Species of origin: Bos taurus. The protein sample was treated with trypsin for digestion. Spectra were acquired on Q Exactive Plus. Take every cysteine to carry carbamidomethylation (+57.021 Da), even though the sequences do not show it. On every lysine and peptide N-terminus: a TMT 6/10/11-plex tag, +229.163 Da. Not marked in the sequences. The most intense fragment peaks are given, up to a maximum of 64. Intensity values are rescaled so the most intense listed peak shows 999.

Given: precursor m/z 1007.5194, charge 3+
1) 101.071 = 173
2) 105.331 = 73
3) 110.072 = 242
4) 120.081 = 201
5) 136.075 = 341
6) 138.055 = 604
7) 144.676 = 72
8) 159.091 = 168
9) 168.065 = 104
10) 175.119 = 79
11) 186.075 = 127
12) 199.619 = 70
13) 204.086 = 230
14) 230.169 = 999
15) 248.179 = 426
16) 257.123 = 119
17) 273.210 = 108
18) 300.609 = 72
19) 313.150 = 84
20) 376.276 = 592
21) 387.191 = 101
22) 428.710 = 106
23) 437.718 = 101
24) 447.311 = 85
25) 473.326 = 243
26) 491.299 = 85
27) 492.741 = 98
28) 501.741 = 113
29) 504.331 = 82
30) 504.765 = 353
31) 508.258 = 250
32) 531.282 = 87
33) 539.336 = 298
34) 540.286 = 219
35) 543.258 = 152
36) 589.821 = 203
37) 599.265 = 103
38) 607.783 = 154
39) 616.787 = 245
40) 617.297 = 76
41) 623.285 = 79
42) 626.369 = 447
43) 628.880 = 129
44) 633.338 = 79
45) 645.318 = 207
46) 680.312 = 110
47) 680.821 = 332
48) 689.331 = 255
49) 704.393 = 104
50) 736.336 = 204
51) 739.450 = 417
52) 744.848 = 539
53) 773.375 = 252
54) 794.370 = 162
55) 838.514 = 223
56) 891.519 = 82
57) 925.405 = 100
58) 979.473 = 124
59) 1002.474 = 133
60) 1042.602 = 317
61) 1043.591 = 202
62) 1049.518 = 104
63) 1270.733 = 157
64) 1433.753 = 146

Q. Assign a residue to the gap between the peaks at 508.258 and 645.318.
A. Subtraction gives 137.060, which matches the residue mass of histidine (H) (137.059).

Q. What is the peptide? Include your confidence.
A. YDHQTQTEQQVYDIGFVLSYK - almost certain

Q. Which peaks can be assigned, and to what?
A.
101.071 → imm. Q
110.072 → imm. H
120.081 → imm. F
136.075 → imm. Y
230.169 → cleaved tag
257.123 → QQ internal
376.276 → y1
387.191 → b4(2+)
428.710 → b5-H2O(2+)
437.718 → b5(2+)
492.741 → b6-H2O(2+)
501.741 → b6(2+)
508.258 → b2
539.336 → y2
543.258 → b7-H2O(2+)
607.783 → b8-H2O(2+)
616.787 → b8(2+)
626.369 → y3
645.318 → b3
680.821 → b9(2+)
736.336 → b10-NH3(2+)
739.450 → y4
744.848 → b10(2+)
773.375 → b4
794.370 → b11(2+)
838.514 → y5
1002.474 → b6
1042.602 → y7
1270.733 → y9
1433.753 → y10

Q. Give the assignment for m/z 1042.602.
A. The m/z 1042.602 peak is y7, meaning the last 7 residues (GFVLSYK), charge 1+.

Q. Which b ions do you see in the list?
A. b2, b3, b4, b5, b6, b8, b9, b10 and b11.